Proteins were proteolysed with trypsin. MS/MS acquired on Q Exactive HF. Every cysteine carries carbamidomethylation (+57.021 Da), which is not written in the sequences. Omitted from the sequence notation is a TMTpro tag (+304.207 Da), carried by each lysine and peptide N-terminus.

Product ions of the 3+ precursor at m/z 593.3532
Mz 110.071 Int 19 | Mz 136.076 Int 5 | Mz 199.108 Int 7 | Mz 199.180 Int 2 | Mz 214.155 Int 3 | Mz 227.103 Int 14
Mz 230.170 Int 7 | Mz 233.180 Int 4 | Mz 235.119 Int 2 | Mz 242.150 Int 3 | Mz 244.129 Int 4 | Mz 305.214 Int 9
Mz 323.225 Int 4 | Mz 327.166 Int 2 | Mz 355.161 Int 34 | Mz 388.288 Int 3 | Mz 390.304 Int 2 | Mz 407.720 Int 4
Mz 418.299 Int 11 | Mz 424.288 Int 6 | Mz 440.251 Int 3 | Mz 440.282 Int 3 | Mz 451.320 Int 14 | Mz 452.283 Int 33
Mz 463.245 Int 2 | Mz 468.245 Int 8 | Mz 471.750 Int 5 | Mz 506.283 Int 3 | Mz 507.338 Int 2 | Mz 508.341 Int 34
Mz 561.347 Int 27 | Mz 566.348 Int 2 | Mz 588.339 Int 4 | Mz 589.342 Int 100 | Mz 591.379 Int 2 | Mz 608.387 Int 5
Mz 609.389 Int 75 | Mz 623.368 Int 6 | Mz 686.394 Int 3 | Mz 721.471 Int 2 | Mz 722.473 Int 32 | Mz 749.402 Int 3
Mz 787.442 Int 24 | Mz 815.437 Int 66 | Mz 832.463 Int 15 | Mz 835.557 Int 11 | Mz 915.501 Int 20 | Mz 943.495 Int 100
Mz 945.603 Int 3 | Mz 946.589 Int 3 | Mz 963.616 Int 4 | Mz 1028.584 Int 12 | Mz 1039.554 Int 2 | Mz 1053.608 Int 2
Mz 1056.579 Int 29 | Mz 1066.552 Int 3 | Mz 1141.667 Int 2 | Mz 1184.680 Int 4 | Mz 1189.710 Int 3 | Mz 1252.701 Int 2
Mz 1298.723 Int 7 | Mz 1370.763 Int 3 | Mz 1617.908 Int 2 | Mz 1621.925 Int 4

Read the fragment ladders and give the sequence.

With a charge of 3+, the precursor at m/z 593.3532 amounts to 1777.038 Da as a neutral molecule.

Starting from water plus a proton (19.018), the y series reads from the C-terminus:
y1 451.320: +432.302 = K(+304.21)
y2 508.341: +57.021 = G
y3 609.389: +101.048 = T
y4 722.473: +113.084 = L/I
y5 835.557: +113.084 = L/I
y6 963.616: +128.059 = Q
y8 1189.710: +226.094 = a mass that would fit E + P
Delta mass, final y ion to intact peptide (MH+): 588.34 = a mass that would fit F + H, after taking off the terminal +304.21

The b-ion series, read from the N-terminus, with a start of 1.007 (one proton):
b1 452.283: +451.276 = F with the terminal +304.21
b2 589.342: +137.059 = H
b3 686.394: +97.052 = P
b4 815.437: +129.043 = E
b5 943.495: +128.058 = Q
b6 1056.579: +113.084 = L/I

Record: peptide FHPEQLITGK, matched; mass 1777.038 Da, calculated. These steps cannot tell L from I.

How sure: 99%
Annotation:
110.071: Imm-H
199.108: int PE-CO
214.155: int QL-CO
227.103: int PE
235.119: int HP
242.150: int QL
305.214: tag ion
355.161: int PEQ
424.288: a1
451.320: y1
452.283: b1
463.245: b5-H2O++
468.245: int PEQL
508.341: y2
561.347: a2
589.342: b2
591.379: y3-H2O
609.389: y3
686.394: b3
722.473: y4
787.442: a4
815.437: b4
835.557: y5
915.501: a5
943.495: b5
945.603: y6-H2O
946.589: y6-NH3
963.616: y6
1028.584: a6
1039.554: b6-NH3
1056.579: b6
1189.710: y8
1252.701: b8-H2O